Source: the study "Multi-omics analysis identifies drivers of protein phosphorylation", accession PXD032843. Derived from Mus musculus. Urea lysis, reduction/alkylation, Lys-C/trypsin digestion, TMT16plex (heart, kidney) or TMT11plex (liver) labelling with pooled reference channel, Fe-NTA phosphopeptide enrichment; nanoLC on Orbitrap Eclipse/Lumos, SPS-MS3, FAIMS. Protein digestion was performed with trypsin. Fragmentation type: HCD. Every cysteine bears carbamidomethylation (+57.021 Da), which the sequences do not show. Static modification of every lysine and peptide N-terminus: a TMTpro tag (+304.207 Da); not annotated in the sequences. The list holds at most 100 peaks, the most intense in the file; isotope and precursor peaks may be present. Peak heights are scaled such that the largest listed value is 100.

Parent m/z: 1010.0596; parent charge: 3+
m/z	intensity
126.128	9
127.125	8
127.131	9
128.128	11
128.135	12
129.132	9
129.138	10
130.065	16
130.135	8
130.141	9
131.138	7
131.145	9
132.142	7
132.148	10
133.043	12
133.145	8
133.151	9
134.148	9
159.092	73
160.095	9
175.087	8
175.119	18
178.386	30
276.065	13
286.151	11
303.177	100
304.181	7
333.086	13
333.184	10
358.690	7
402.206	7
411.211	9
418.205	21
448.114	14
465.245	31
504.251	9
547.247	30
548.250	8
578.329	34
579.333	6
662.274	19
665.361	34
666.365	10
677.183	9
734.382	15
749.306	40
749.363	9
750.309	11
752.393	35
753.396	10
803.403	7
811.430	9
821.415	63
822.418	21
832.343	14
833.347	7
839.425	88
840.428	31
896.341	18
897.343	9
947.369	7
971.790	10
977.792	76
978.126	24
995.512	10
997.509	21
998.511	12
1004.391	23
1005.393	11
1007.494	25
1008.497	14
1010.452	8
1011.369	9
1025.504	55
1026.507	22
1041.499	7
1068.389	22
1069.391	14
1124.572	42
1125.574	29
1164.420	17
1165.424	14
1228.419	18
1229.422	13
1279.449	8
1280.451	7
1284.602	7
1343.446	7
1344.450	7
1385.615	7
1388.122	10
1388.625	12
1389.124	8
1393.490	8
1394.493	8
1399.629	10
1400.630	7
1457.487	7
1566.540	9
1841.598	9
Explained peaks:
m/z 303.18: y2
m/z 839.43: b5
m/z 159.09: immonium W
m/z 821.42: b5-H2O
m/z 1025.50: b6
m/z 1124.57: b7
m/z 749.31: y6
m/z 752.39: b4
m/z 665.36: b3
m/z 578.33: b2
m/z 840.43: b5+i
m/z 465.25: b1
m/z 547.25: y4
m/z 1125.57: b7+i
m/z 1007.49: b6-H2O
m/z 1004.39: precursor-NH3(3+)
m/z 1026.51: b6+i
m/z 1068.39: y9
m/z 418.21: y3
m/z 997.51: a6
m/z 822.42: b5-H2O+i
m/z 662.27: y5
m/z 896.34: y7
m/z 1228.42: y10
m/z 175.12: y1
m/z 1164.42: y10-CH4SO
m/z 734.38: b4-H2O
m/z 448.11: int. CDGD
m/z 832.34: y7-CH4SO
m/z 1069.39: y9+i
m/z 1008.50: b6-H2O+i
m/z 1165.42: y10-CH4SO+i
m/z 276.07: int. CD
m/z 333.09: int. CDG
m/z 1229.42: y10+i
m/z 128.14: tag reporter
m/z 998.51: a6+i
m/z 133.04: immonium C(cam)
m/z 286.15: y2-NH3
m/z 750.31: y6+i
m/z 128.13: tag reporter
m/z 132.15: tag reporter
m/z 753.40: b4+i
m/z 1399.63: b9
m/z 129.14: tag reporter
m/z 666.37: b3+i
m/z 127.13: tag reporter
m/z 130.14: tag reporter
m/z 134.15: tag reporter
m/z 160.10: immonium W+i
m/z 126.13: tag reporter
m/z 129.13: tag reporter
m/z 811.43: a5
m/z 133.15: tag reporter
m/z 131.15: tag reporter
m/z 897.34: y7+i
m/z 1393.49: y12-CH4SO
m/z 1279.45: y11-CH4SO
m/z 130.14: tag reporter
m/z 133.15: tag reporter
m/z 1394.49: y12-CH4SO+i
m/z 127.13: tag reporter
m/z 548.25: y4+i
m/z 131.14: tag reporter
m/z 833.35: y7-CH4SO+i
m/z 1457.49: y12
m/z 1400.63: b9+i
m/z 1284.60: b8
m/z 1343.45: y11
m/z 1280.45: y11-CH4SO+i
m/z 947.37: y8-CH4SO
m/z 132.14: tag reporter
m/z 304.18: y2+i
m/z 1344.45: y11+i
m/z 579.33: b2+i
Rank 1: CISSSWVCDGDNDCGDM(ox)SDEDQR (prob. 99%)
PTMs: oxidation on M17 | Monoisotopic mass: 3027.1548 Da | Matched intensity: 81% | Bond coverage: 20 of 22 | Precursor neutral mass: 3027.157 Da